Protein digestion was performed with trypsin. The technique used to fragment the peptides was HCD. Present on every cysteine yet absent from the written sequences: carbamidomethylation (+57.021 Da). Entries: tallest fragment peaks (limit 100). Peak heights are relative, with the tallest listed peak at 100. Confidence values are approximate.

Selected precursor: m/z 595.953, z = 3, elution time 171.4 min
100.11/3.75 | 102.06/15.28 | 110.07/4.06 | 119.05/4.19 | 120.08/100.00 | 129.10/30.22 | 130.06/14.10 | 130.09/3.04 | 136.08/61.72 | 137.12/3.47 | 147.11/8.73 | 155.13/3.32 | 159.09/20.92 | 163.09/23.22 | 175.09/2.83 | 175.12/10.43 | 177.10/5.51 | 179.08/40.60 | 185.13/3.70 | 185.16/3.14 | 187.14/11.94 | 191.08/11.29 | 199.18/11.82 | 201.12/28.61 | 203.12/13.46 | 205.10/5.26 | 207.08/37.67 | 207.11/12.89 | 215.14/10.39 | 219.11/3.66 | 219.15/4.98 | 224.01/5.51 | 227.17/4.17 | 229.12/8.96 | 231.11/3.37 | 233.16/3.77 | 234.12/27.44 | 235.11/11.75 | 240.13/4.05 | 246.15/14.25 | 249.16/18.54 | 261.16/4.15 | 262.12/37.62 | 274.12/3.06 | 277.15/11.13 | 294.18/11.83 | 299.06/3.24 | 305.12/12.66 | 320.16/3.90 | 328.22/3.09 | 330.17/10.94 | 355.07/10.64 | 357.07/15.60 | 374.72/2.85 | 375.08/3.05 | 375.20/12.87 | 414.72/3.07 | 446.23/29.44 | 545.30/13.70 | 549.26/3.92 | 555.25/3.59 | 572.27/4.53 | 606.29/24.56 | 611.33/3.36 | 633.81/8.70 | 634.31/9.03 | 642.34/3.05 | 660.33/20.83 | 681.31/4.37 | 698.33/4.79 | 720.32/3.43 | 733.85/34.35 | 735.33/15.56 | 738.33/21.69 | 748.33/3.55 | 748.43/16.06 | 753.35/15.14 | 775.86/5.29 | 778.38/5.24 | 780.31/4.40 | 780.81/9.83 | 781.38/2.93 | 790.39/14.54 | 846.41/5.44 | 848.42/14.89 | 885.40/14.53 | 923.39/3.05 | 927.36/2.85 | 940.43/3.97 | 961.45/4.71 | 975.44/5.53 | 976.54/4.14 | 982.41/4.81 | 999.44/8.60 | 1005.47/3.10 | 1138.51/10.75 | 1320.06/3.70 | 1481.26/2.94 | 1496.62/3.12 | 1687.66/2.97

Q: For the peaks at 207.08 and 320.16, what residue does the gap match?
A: The gap amounts to 113.08; the matching residue is leucine or isoleucine (L/I) at residue mass 113.08.

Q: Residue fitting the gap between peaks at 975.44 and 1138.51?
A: The distance between the peaks is 163.07, which fits the residue mass of tyrosine (Y), 163.06.

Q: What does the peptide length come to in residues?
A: Peptide length = 14 residues.

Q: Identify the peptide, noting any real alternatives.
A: (carb)-YLAEKYEWDVAEAR
Posterior probability: 99%

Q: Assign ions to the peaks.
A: E immonium at 102.06 | Y immonium at 136.08 | W immonium at 159.09 | y1+ at 175.12 | a1+ at 179.08 | b1+ at 207.08 | y2+ at 246.15 | b2+ at 320.16 | y3+ at 375.20 | y4+ at 446.23 | y5+ at 545.30 | b8-NH3++ at 555.25 | y10++ at 633.81 | y10++ iso1 at 634.31 | y6+ at 660.33 | y11++ at 698.33 | y12++ at 733.85 | y13-H2O++ at 781.38 | y13++ at 790.39 | y7+ at 846.41 | b7+ at 940.43 | y8+ at 975.44 | y9+ at 1138.51